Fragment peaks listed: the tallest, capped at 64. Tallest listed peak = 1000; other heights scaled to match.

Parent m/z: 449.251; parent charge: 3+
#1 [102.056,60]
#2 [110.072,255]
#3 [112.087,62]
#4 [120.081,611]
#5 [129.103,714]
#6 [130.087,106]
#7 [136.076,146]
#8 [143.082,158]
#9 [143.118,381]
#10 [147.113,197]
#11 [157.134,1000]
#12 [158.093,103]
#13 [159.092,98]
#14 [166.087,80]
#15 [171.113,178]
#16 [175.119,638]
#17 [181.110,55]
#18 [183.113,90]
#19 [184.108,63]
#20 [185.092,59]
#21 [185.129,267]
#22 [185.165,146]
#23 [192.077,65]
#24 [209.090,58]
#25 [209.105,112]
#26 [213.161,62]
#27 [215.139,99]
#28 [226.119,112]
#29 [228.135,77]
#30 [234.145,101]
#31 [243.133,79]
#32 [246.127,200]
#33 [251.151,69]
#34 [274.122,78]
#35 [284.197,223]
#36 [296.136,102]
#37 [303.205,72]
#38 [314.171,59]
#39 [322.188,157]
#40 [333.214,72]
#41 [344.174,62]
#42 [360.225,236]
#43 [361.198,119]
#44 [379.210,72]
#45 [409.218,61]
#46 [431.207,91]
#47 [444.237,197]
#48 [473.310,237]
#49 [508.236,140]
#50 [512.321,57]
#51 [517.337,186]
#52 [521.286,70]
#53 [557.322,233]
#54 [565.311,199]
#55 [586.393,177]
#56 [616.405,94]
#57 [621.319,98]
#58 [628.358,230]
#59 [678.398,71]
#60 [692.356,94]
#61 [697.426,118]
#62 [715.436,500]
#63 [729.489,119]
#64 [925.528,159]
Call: AHLQAFIDKFR - firm, 99%
Share of listed intensity explained: 22% | Bonds covered: 6 of 10 | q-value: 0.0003 | Protein: GCN20 (NCU04051, Q7RZG5) | Protein's organism: Neurospora crassa | Measured neutral mass: 1344.731 Da | Residues the ladder does not order: A1-H2, Q4-A5, D8-F10
Explained peaks:
* 175.12 = y1
* 120.08 = F immonium
* 110.07 = H immonium
* 565.31 = y4
* 322.19 = b3
* 209.11 = b2
* 158.09 = y1-NH3
* 379.21 = internal HLQ
* 678.40 = y5
* 521.29 = b5
* 112.09 = R-NH3 immonium
* 181.11 = a2

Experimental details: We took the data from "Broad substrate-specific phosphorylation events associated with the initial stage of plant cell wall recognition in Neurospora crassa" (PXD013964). Species: Neurospora crassa. The sample: strain: FGSC 2489; genotype: wild type; medium: Vogel's salts, pre-grown on 2% sucrose; treatment: cellobiose; dose: 0.5%; time: 2 minute. Digestion: trypsin. Instrument of acquisition: Q Exactive.